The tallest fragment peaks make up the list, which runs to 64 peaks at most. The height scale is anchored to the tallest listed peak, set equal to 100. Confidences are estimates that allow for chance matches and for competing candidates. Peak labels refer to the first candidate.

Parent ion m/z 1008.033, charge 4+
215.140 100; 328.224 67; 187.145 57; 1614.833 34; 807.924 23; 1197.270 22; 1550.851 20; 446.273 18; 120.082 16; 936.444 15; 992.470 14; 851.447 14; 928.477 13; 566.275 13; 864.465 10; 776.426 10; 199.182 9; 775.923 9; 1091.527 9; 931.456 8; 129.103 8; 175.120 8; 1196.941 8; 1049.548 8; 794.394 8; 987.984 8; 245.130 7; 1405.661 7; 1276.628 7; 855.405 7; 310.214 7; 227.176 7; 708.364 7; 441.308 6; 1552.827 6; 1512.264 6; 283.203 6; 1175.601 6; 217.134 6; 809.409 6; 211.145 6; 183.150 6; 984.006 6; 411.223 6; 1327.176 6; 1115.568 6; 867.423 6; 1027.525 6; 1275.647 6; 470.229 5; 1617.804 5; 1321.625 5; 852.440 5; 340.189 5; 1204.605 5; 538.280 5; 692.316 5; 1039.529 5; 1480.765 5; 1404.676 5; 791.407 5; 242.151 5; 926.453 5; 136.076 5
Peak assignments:
120.082 immonium F
175.120 y1
183.150 internal-LP-28
187.145 a2
199.182 internal-LI-28
211.145 internal-LP
215.140 b2
217.134 internal-PF-28
227.176 internal-LI
242.151 internal-LQ
245.130 internal-PF
310.214 b3-18
328.224 b3
340.189 internal-PLE
411.223 internal-PLEA
441.308 b4
446.273 y4
470.229 internal-PSGVE
566.275 internal-PFPSH
692.316 internal-PSHPC(+57.02)I
708.364 y6
775.923 y14-64(2+)
776.426 y14-64(2+) iso1
791.407 y7-64
807.924 y14(2+)
855.405 y7
864.465 y15(2+)
928.477 y16(2+)
984.006 y17-17(2+)
992.470 y8
1091.527 y9
1115.568 y30(3+)
1196.941 y32(3+)
1197.270 y32(3+) iso1
1204.605 y10
1275.647 y11
1327.176 y24(2+)
1404.676 y12
1512.264 y27(2+)
1614.833 y14
Ranking:
1. TLILPFPSHPC(+57.02)IPSGVESLQQLPLEAIVHM(+15.99)FDALSR (very strong, 99%)
Modified residues: carbamidomethylation on C11 and oxidation on M30; Calculated monoisotopic mass: 4028.0904 Da; Bond coverage: 18 of 35; Observed mass: 4028.103 Da; Order not fixed by the main ion series: T1-L2, P5-F6, P7-H9, P10-I12, P13-Q20, P23-L24, F31-D32, A33-S35

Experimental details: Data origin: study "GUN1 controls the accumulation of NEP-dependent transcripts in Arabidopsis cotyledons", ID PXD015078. Organism(s): Arabidopsis thaliana. Conditions of this sample: strain: Col-0; genotype: wild type; material: seedlings (cotyledons); treatment: none (no lincomycin); time: 6 days after sowing; extract: soluble protein fraction. Proteins were digested with trypsin. The data come from Q Exactive.